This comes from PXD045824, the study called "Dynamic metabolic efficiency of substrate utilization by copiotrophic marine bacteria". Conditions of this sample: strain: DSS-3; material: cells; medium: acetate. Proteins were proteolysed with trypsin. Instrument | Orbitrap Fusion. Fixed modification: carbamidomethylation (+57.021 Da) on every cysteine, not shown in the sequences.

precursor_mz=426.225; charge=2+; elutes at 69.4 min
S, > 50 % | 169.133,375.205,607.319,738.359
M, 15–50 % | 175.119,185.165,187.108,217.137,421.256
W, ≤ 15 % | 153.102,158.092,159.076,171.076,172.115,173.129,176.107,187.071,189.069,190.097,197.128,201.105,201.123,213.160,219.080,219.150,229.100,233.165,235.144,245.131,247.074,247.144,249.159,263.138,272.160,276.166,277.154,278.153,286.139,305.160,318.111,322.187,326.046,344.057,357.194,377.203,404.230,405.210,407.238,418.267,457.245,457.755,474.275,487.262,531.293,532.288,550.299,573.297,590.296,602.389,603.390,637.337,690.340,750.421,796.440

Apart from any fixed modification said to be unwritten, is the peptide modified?
No modifications to list.

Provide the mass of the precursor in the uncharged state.
Using (m/z − 1.00728) × 2, the mass is 850.435 Da.

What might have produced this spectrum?
- IMGEVFR (0.99)

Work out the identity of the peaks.
175.12 -> y1+, 322.19 -> y2+, 421.26 -> y3+, 550.30 -> y4+, 607.32 -> y5+, 738.36 -> y6+, 245.13 -> b2+, 158.09 -> y1-NH3+, 305.16 -> y2-NH3+, 404.23 -> y3-NH3+, 532.29 -> y4-H2O+, 590.30 -> y5-NH3+, 217.14 -> a2+, 159.08 -> GE-CO internal, 187.07 -> GE internal, 189.07 -> MG internal, 219.15 -> VF-CO internal, 247.14 -> VF internal, 286.14 -> GEV internal, 318.11 -> MGE internal
Probably co-isolated: VLYVPMK/2 at m/z 425.25, with 213.16 -> b2+, 278.15 -> y2+, 375.21 -> y3+, 474.28 -> y4+, 637.34 -> y5+, 750.42 -> y6+